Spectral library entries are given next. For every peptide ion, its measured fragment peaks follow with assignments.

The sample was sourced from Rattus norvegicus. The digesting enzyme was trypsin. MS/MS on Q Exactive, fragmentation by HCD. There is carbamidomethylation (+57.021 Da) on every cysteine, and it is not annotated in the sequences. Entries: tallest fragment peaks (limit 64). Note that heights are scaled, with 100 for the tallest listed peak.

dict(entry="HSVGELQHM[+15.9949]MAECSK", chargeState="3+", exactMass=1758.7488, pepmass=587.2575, ms2=[
    (147.112,39,"y1"),
    (152.082,12),
    (159.113,19,"int(SV-28)"),
    (175.119,29),
    (179.092,8),
    (180.077,16),
    (187.108,14,"int(SV)"),
    (193.109,14),
    (197.103,19,"a2"),
    (204.076,10),
    (215.102,12),
    (221.103,20),
    (225.098,100,"b2"),
    (229.093,8),
    (234.145,40,"y2"),
    (244.166,11),
    (245.127,8),
    (260.197,22),
    (274.187,24),
    (276.146,17),
    (285.103,16,"int(HM[+15.9949])"),
    (300.787,11),
    (314.135,9),
    (324.165,12,"b3"),
    (328.189,28),
    (394.175,39,"y3"),
    (435.715,8,"b8-18^2"),
    (444.721,12,"b8^2"),
    (473.197,11,"y8-64^2"),
    (492.221,11,"b5-18"),
    (505.197,17,"y8^2"),
    (509.235,8,"b9-18^2"),
    (510.232,38,"b5"),
    (518.237,10,"b9^2"),
    (523.219,14,"y4"),
    (531.289,8),
    (560.252,10),
    (560.716,8,"y9-17^2"),
    (565.918,9),
    (566.260,16),
    (569.301,8),
    (570.291,14),
    (594.254,27,"y5"),
    (605.303,13,"b6-18"),
    (623.316,35,"b6"),
    (624.311,10),
    (640.335,8),
    (667.272,14),
    (668.337,10),
    (683.801,8,"b12^2"),
    (687.307,11),
    (719.299,13),
    (725.294,52,"y6"),
    (733.360,25,"b7-18"),
    (736.333,8),
    (751.371,61,"b7"),
    (771.353,14),
    (779.848,13),
    (800.918,8),
    (808.330,64,"y7-64"),
    (872.328,34,"y7"),
    (910.416,14),
    (945.389,30,"y8-64"),
    (1009.382,24,"y8")
])
P(correct): 0.99

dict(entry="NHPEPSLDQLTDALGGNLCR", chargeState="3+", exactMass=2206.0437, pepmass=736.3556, ms2=[
    (147.112,63),
    (173.128,49),
    (175.119,18,"y1"),
    (186.088,38),
    (201.124,33),
    (215.102,10),
    (217.135,9),
    (222.123,21),
    (229.119,14),
    (240.134,100),
    (252.109,20,"b2"),
    (258.144,11),
    (278.153,85),
    (279.144,12),
    (300.813,35),
    (323.171,26),
    (341.178,39),
    (351.165,17),
    (357.250,19),
    (360.142,9),
    (391.237,46),
    (452.214,15),
    (470.225,31),
    (478.206,14,"b4"),
    (501.302,12),
    (520.278,48),
    (581.253,15),
    (599.268,20),
    (614.309,14),
    (619.294,20,"y5"),
    (630.346,27),
    (633.362,40),
    (676.317,75,"y6"),
    (710.297,14),
    (728.358,15),
    (746.453,49),
    (775.371,17,"b7"),
    (789.399,28,"y7"),
    (793.405,11),
    (807.415,9),
    (823.386,11,"b16^2"),
    (841.392,24),
    (844.396,15),
    (845.404,28),
    (860.439,24,"y8"),
    (867.966,19),
    (875.486,59),
    (890.414,18),
    (907.452,13),
    (954.481,15),
    (975.463,23,"y9"),
    (986.528,11),
    (1004.530,97),
    (1018.448,40,"b9"),
    (1039.475,11),
    (1065.506,15),
    (1076.511,24,"y10"),
    (1083.525,50),
    (1131.510,13),
    (1133.573,51),
    (1196.611,24),
    (1216.604,13),
    (1234.628,55),
    (1925.450,9)
])
P(correct): 0.99

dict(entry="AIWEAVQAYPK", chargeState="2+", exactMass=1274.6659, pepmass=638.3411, ms2=[
    (141.103,2),
    (142.066,3),
    (147.112,14,"y1"),
    (157.134,55,"a2"),
    (157.148,4),
    (159.092,100,"Imm-W"),
    (163.555,3),
    (170.060,25),
    (175.119,8),
    (176.095,9),
    (185.128,15,"b2"),
    (191.118,3),
    (200.103,3,"int(QA)"),
    (201.086,2,"int(EA)"),
    (204.089,5),
    (207.112,3),
    (216.101,12),
    (221.129,7),
    (225.102,5),
    (226.155,8,"y2-18"),
    (228.135,5,"int(VQ)"),
    (244.166,48,"y2"),
    (271.107,4),
    (288.135,8,"int(WE-28)"),
    (299.102,11),
    (299.169,12,"int(AVQ)"),
    (300.801,8),
    (316.127,17,"int(WE)"),
    (335.173,3),
    (358.211,2),
    (363.165,3,"int(QAY)"),
    (370.139,5),
    (370.207,14,"int(AVQA)"),
    (387.164,13,"int(WEA)"),
    (396.226,5),
    (407.228,13,"y3"),
    (450.245,3),
    (451.201,3),
    (478.265,8,"y4"),
    (481.242,5),
    (499.254,4),
    (500.248,7,"b4"),
    (533.266,4),
    (556.300,3),
    (571.286,3,"b5"),
    (589.298,4,"y5-17"),
    (606.326,9,"y5"),
    (621.377,4),
    (649.298,3),
    (685.332,4),
    (705.390,12,"y6"),
    (714.375,4),
    (776.428,39,"y7"),
    (879.932,3),
    (887.463,5,"y8-18"),
    (905.468,26,"y8"),
    (983.575,4),
    (1091.545,20,"y9")
])
P(correct): 0.99

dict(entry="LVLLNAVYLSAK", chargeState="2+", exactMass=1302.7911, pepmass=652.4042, ms2=[
    (143.118,6),
    (147.113,14,"y1"),
    (156.078,7),
    (159.091,10),
    (167.080,5),
    (171.114,6),
    (175.119,26),
    (183.114,5),
    (183.150,6),
    (185.129,7),
    (185.165,95,"a2"),
    (199.109,5),
    (199.181,70),
    (201.124,8,"y2-17"),
    (213.160,100,"b2"),
    (215.139,7),
    (218.151,5,"y2"),
    (226.119,10),
    (227.175,45),
    (233.165,8),
    (241.101,14),
    (244.130,6),
    (244.163,7),
    (258.127,100),
    (258.155,6),
    (261.161,6),
    (281.223,5),
    (285.156,8,"int(NAV)"),
    (286.122,86),
    (300.795,14),
    (301.125,5),
    (305.182,19,"y3"),
    (326.242,24,"b3"),
    (341.219,7,"int(LLN)"),
    (354.184,5),
    (399.207,37),
    (418.265,14,"y4"),
    (442.260,5),
    (482.474,5),
    (534.238,5),
    (568.343,5),
    (573.300,6),
    (574.305,8),
    (581.329,23,"y5"),
    (605.274,9),
    (606.287,7),
    (657.369,6),
    (680.394,19,"y6"),
    (718.363,6),
    (737.378,10),
    (751.429,13,"y7"),
    (794.393,73),
    (808.370,7),
    (847.408,12),
    (848.416,14),
    (865.481,40,"y8"),
    (876.439,12),
    (907.476,94),
    (946.478,10),
    (978.557,31,"y9"),
    (1020.561,98),
    (1078.534,7),
    (1091.649,30,"y10"),
    (1151.602,53)
])
P(correct): 0.99

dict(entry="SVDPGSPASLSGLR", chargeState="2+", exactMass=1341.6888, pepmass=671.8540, ms2=[
    (147.113,10),
    (155.082,18),
    (159.113,62,"a2"),
    (166.062,7),
    (169.097,5,"b2-18"),
    (175.119,37,"y1"),
    (178.134,10),
    (185.092,15),
    (185.165,100),
    (185.182,7),
    (187.108,30,"b2"),
    (201.087,6),
    (201.125,6),
    (203.104,7),
    (213.088,19),
    (213.160,50),
    (213.181,7),
    (213.239,8),
    (223.155,35),
    (224.103,6,"int(PGS-18)"),
    (231.097,7),
    (234.124,13),
    (242.089,5),
    (242.113,29,"int(PGS)"),
    (242.187,7),
    (246.157,8),
    (251.150,82),
    (270.108,18,"int(DPG)"),
    (300.818,6),
    (302.135,17,"b3"),
    (304.161,45),
    (312.117,9),
    (339.129,8),
    (357.139,17,"int(DPGS)"),
    (364.235,29),
    (433.202,19),
    (435.249,7,"y9-18^2"),
    (463.303,10),
    (505.737,6),
    (521.290,11,"y11^2"),
    (543.241,8,"b6"),
    (546.288,33),
    (576.386,10),
    (632.378,11,"y6"),
    (703.407,9,"y7"),
    (709.350,69),
    (731.320,5),
    (735.356,6),
    (736.391,6),
    (800.461,86,"y8"),
    (820.390,11),
    (838.392,41),
    (887.498,13,"y9"),
    (901.944,9),
    (939.444,30),
    (944.516,22,"y10"),
    (979.428,7),
    (1041.563,55,"y11"),
    (1050.474,8),
    (1067.500,9),
    (1092.506,12),
    (1156.588,12,"y12"),
    (1182.521,11),
    (1311.570,17)
])
P(correct): 0.99